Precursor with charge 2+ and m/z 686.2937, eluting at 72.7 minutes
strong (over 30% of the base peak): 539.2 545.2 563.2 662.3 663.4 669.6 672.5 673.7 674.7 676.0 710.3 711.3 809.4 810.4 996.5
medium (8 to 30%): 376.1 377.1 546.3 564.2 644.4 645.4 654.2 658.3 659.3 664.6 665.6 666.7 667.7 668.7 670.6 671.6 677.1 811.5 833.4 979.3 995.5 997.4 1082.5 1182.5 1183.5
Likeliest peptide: SMASWVGNYWGN
Reliability: firm
Chemical formula: C62H82N16O18S
Monoisotopic mass: 1370.5714 Da
Neutral mass: 1370.573 Da
Termini: one end was not made by the enzyme
Order not fixed by the main ion series: S1-A3, G7-N8, G11-N12
Peak labels: 376.1 -> y3, 377.1 -> b4, 539.2 -> y4, 545.2 -> b5-18, 546.3 -> b5-18 isotope, 563.2 -> b5, 564.2 -> b5 isotope, 644.4 -> b6-18, 662.3 -> b6, 663.4 -> b6 isotope, 710.3 -> y6, 711.3 -> y6 isotope, 809.4 -> y7, 810.4 -> y7 isotope, 833.4 -> b8, 995.5 -> y8, 996.5 -> b9, 997.4 -> b9 isotope, 1082.5 -> y9, 1182.5 -> b10, 1183.5 -> b10 isotope

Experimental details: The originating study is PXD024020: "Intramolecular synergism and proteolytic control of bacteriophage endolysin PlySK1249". Species listed for the study: Streptococcus agalactiae FSL S3-026 and Streptococcus dysgalactiae subsp. equisimilis SK1249. The proteins underwent trypsin digestion. Low-resolution MS/MS; allow 0.5 m/z on fragment masses.